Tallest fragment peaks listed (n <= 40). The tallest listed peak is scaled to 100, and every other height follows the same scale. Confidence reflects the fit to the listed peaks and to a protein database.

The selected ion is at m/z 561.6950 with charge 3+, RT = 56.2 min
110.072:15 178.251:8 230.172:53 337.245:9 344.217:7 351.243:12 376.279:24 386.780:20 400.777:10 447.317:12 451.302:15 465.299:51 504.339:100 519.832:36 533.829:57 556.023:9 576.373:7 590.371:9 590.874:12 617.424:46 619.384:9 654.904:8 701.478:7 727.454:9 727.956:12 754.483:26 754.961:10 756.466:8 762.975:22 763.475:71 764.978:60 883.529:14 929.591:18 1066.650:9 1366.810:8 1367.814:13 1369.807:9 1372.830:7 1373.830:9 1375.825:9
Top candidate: [TMT6plex]-NK[TMT6plex]VEHIGAK[TMT6plex]
Estimated probability: 99%
Alternatives: n/a
Elemental formula: C67[13C]12H134N17[15N]3O19
Calculated monoisotopic mass: 1682.0448 Da
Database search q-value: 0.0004
Source protein: CRISPR-associated endoribonuclease Cas2 (cas2, B8FSL2)
Protein's organism: Desulfitobacterium hafniense
Precursor neutral mass: 1682.063 Da
Stretches of unproven order: none
What each peak is: 376.279 -> y1 | 447.317 -> y2 | 504.339 -> y3 | 617.424 -> y4 | 754.483 -> y5 | 883.529 -> y6 | 344.217 -> b1 | 701.478 -> b2 | 351.243 -> b2^2 | 400.777 -> b3^2 | 929.591 -> b4 | 465.299 -> b4^2 | 1066.650 -> b5 | 533.829 -> b5^2 | 590.371 -> b6^2 | 556.023 -> parent-NH3^3 | 110.072 -> H immonium | 230.172 -> tag ion | 590.874 -> b6^2+i

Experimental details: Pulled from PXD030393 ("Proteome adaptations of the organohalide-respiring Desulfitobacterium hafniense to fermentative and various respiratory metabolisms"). Source organism: Desulfitobacterium hafniense DCB-2. Recorded for this sample: strain: DCB-2; material: cells; extract: OFF-Gel peptide fraction; fraction: 11. The digesting enzyme was trypsin. For these measurements the instrument was Orbitrap Fusion Lumos and fragmentation was done by HCD.